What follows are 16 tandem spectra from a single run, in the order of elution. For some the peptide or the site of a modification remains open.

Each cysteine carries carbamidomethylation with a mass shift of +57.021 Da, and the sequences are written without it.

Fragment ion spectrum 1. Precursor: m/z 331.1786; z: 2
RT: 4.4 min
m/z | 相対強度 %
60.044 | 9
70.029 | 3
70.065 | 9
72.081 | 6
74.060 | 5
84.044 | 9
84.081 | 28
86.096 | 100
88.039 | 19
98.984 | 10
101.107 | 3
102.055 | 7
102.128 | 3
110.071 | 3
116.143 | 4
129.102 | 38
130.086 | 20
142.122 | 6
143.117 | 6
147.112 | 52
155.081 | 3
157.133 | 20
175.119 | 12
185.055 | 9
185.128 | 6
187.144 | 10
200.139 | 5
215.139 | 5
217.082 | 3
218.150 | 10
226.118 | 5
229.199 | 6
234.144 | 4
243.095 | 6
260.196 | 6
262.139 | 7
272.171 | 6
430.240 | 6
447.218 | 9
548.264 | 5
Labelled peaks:
74.060	immonium T
84.081	immonium K-NH3
86.096	immonium L/I
88.039	immonium D
101.107	immonium K
129.102	y1-H2O+
130.086	y1-NH3+
147.112	y1+
187.144	a2+
215.139	b2+
262.139	y2+
447.218	y5+
548.264	y6+
First choice: LTGGADK
Conf.: uncertain, 50%
Other possibilities: none

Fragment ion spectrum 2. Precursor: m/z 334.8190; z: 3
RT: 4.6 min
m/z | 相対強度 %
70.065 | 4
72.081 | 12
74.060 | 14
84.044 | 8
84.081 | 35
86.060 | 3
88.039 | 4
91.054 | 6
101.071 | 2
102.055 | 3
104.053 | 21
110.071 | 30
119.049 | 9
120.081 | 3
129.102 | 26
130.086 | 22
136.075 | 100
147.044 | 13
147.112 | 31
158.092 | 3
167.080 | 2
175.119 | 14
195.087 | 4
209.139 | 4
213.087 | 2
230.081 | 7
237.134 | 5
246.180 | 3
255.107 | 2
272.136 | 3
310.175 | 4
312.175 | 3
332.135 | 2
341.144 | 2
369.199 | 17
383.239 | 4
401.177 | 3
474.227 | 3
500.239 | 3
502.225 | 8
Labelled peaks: -
First choice: not identified

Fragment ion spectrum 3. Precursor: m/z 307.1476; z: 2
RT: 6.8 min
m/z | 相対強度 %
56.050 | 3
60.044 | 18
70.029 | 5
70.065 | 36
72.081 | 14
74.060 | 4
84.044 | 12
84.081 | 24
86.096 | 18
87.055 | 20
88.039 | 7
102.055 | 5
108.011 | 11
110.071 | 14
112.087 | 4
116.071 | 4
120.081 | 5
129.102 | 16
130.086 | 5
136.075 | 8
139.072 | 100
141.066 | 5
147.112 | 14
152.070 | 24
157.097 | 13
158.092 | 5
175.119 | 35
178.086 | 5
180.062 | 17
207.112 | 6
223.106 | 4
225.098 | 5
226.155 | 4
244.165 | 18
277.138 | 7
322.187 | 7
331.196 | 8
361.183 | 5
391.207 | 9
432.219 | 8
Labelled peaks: -
First choice: unknown

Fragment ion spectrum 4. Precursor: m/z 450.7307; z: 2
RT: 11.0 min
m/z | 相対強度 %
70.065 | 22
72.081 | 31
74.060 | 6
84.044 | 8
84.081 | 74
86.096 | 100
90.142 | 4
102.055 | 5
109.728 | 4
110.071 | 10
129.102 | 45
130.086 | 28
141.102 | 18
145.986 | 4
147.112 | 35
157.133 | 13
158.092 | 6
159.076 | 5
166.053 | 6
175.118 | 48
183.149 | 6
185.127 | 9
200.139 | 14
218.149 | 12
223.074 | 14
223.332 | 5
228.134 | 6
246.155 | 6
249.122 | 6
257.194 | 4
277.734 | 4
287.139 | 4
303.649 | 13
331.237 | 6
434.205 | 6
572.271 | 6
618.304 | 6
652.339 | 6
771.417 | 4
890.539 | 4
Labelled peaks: -
First choice: not identified

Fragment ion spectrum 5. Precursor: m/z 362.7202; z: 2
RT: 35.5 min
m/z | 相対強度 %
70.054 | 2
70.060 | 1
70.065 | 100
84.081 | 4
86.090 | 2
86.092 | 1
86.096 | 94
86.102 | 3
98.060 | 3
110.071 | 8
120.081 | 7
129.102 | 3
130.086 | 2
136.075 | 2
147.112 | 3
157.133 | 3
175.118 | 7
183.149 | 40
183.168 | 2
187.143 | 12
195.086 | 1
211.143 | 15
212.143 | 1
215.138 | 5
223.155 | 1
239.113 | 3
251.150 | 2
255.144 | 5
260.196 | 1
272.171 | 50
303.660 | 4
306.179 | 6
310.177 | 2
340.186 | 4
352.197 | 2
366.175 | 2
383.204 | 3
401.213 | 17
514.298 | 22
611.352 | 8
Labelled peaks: -
First choice: none found

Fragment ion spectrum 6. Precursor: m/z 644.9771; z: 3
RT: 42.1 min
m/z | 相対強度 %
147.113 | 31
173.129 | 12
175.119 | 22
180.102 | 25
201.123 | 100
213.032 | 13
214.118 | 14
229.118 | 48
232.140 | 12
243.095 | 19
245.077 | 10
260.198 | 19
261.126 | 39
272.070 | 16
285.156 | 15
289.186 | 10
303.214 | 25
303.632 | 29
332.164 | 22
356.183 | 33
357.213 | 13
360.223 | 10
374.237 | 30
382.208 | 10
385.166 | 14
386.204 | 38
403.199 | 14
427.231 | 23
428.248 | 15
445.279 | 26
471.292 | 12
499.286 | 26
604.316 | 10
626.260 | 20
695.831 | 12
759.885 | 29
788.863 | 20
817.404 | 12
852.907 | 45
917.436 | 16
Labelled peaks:
147.113	y1+
201.123	a2+
229.118	b2+
303.214	y2+
604.316	y4+
759.885	y11++
817.404	y12++
852.907	y13++
917.436	y14++
First choice: VEADMIQQREEWDRK
Conf.: probable, 95%
Other possibilities: none
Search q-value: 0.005
Protein: Small ribosomal subunit protein uS5m (MRPS5, P82675)

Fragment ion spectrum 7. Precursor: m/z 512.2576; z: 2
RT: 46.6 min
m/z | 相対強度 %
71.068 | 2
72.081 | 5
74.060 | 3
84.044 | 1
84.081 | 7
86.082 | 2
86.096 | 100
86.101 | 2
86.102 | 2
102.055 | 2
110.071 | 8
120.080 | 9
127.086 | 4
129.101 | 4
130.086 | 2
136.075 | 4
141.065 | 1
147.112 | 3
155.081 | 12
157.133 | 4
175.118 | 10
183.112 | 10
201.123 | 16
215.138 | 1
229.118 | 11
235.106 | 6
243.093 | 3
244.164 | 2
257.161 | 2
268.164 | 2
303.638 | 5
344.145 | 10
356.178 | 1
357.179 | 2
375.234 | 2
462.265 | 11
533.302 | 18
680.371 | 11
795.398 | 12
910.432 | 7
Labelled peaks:
84.081	immonium K-NH3
86.096	immonium L/I
120.080	immonium F
129.101	y1-H2O+
130.086	y1-NH3+
147.112	y1+
201.123	a2+
229.118	b2+
344.145	b3+
533.302	y4+
680.371	y5+
795.398	y6+
910.432	y7+
First choice: LDDFWSLK
Conf.: favoured, 75%
Other possibilities: none

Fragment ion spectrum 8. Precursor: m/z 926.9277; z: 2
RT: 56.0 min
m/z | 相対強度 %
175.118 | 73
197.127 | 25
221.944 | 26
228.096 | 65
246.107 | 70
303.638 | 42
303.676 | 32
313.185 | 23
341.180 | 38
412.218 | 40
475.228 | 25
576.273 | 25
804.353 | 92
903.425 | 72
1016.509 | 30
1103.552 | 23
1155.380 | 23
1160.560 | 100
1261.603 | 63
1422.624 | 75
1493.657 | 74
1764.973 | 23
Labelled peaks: -
First choice: no confident match

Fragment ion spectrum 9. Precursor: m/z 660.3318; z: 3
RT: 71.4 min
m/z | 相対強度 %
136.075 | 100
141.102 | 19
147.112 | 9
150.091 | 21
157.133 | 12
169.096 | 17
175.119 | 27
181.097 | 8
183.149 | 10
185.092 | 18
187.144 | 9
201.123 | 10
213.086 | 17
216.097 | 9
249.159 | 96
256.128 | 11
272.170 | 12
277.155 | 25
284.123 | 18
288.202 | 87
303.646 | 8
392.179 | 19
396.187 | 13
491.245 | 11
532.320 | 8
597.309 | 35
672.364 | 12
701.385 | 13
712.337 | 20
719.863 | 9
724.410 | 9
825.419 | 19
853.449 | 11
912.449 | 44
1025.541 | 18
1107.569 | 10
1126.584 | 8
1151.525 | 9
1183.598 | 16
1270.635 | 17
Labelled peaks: -
First choice: unidentified

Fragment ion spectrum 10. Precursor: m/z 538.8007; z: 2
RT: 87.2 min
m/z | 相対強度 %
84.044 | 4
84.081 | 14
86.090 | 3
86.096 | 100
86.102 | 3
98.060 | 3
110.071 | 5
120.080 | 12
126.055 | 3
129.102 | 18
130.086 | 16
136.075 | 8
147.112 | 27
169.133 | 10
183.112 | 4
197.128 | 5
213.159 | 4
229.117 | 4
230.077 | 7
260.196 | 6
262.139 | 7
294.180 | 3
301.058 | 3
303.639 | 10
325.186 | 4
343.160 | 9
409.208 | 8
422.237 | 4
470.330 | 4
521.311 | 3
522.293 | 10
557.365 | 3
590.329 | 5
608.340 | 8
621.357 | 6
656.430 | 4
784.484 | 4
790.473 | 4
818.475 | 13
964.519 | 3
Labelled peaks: -
First choice: none found

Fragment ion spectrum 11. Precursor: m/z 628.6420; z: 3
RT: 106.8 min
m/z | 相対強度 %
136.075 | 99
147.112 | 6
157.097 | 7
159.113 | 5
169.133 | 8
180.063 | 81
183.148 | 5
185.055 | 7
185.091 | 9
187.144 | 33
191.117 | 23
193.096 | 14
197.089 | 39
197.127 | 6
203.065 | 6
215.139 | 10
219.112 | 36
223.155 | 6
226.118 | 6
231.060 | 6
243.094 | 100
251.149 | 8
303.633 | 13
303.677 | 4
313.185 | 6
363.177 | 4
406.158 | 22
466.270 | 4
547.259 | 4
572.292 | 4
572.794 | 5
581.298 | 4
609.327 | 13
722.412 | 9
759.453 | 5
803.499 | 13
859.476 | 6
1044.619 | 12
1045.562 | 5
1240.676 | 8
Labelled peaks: -
First choice: unidentified

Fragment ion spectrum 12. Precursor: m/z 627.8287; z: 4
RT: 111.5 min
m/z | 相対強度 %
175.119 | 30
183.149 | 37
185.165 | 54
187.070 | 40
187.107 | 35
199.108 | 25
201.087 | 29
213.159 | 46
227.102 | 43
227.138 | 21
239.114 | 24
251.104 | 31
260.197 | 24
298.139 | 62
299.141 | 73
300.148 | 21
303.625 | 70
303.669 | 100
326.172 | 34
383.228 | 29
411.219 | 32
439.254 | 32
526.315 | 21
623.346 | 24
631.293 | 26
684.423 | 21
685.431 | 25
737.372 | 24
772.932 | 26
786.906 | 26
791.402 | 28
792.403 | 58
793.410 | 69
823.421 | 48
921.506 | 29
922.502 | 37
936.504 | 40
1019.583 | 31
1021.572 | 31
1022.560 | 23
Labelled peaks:
260.197	y2+
623.346	b6+
631.293	y10++
737.372	y12++
786.906	y13++
823.421	b8+
936.504	b9+
First choice: SPPELVAEIVLVDDFSDREHLK
Conf.: probable, 90%
Other possibilities: none
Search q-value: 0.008
Protein: Polypeptide N-acetylgalactosaminyltransferase 10 (GALNT10, Q86SR1)

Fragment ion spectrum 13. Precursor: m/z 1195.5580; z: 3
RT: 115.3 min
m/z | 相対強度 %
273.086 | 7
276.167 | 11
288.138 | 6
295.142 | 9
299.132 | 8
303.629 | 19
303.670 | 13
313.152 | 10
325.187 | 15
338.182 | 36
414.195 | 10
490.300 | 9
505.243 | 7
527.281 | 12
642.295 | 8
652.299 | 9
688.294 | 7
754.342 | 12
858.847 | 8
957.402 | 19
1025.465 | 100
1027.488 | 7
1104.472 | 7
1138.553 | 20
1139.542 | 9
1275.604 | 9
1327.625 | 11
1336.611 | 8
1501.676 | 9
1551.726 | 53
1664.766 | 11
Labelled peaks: -
First choice: unknown

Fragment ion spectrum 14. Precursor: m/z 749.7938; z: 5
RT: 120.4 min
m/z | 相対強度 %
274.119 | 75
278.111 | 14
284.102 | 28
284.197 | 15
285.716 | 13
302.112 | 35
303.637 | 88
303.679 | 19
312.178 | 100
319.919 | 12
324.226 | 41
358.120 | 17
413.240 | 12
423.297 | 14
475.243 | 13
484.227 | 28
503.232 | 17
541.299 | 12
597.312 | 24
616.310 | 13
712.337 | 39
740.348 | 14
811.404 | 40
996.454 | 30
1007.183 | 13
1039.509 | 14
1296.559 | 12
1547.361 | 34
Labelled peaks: -
First choice: unidentified

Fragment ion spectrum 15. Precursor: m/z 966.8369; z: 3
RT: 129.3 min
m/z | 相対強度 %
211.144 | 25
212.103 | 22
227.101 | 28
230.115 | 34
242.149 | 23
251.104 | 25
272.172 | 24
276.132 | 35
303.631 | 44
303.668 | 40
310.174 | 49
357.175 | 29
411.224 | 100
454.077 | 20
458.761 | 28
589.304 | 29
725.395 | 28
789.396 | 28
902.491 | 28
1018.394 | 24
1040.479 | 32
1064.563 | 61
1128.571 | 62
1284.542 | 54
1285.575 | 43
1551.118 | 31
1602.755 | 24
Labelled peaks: -
First choice: unassigned

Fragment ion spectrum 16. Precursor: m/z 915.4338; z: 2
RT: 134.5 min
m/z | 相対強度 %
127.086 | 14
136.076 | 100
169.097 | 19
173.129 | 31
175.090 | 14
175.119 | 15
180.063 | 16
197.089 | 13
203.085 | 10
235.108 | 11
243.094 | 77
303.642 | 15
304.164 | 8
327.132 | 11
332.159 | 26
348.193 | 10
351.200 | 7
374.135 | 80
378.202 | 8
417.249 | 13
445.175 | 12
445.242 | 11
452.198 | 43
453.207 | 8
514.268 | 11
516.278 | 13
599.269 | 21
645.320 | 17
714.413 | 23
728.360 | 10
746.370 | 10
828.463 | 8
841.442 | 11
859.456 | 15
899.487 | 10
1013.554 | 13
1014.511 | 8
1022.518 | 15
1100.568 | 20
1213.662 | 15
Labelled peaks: -
First choice: no peptide assigned

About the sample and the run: Species in the dataset: Caenorhabditis elegans and Homo sapiens. Proteins were digested with trypsin. Instrument: Q Exactive HF; fragmentation: HCD.